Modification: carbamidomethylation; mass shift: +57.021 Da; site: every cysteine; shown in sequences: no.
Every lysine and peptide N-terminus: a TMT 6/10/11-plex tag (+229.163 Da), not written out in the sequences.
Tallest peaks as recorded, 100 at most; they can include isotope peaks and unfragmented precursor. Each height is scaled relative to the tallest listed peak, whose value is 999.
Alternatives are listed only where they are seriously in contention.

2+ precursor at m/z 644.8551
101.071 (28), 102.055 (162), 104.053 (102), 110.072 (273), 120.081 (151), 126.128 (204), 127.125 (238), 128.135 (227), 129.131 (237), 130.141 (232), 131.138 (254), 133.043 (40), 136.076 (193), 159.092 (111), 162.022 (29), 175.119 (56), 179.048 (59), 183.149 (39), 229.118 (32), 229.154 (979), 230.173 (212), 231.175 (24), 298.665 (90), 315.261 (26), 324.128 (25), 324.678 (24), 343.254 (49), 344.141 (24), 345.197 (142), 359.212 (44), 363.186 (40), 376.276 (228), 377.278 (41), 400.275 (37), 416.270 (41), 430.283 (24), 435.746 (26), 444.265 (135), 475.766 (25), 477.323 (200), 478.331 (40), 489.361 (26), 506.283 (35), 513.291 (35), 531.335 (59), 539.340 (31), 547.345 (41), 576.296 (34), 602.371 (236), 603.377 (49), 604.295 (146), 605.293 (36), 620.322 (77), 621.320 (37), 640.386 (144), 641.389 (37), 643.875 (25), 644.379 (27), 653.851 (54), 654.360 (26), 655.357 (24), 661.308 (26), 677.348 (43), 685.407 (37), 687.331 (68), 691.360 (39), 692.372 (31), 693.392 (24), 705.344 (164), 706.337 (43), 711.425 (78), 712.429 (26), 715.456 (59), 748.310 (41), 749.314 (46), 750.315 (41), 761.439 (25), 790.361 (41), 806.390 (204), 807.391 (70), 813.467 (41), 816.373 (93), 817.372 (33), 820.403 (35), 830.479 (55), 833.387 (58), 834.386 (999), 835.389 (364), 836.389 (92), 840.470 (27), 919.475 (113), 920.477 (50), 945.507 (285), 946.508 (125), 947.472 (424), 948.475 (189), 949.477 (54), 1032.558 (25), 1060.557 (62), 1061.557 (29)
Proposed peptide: DVCTELLPL [99%]
Explained intensity: 58% | Cleavages seen: 7 of 8 | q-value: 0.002 | Organism: Homo sapiens | Specificity: one end was not made by the enzyme
Matched peaks:
y(2)	229.154
y(6)	685.407
b(1)	345.197
b(2)	444.265
b(3)	604.295
b(4)	705.344
b(5)	834.386
b(6)	947.472
b(7)	1060.557
b(4)-18	687.331
b(5)-18	816.373
a(2)	416.270
a(3)	576.296
a(4)	677.348
a(5)	806.390
a(6)	919.475
a(7)	1032.558
imm(E)	102.055
imm(C(cam))	133.043
tag reporter	126.128
tag reporter	127.125
tag reporter	128.135
tag reporter	129.131
tag reporter	130.141
tag reporter	131.138
a(5)+i	807.391
b(5)-18+i	817.372
b(5)+i	835.389
b(5)+2i	836.389
a(6)+i	920.477
b(6)+i	948.475
b(6)+2i	949.477
b(7)+i	1061.557

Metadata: The sample originates from Homo sapiens. Quantitative proteomics comparing synovial tissue from rheumatoid arthritis and osteoarthritis patients undergoing joint replacement. Patient samples were pooled into three groups per disease, TMT-labelled, combined into one multiplex and fractionated by high pH reversed phase; each run is one fraction of the mixed sample. The sample: run type: fraction series; material: synovial tissue; mixed groups: rheumatoid arthritis pools and osteoarthritis pools; extract: high pH reversed-phase peptide fraction. Peptides were generated by digestion with trypsin. The measurements used Q Exactive as the mass spectrometer and HCD for fragmentation.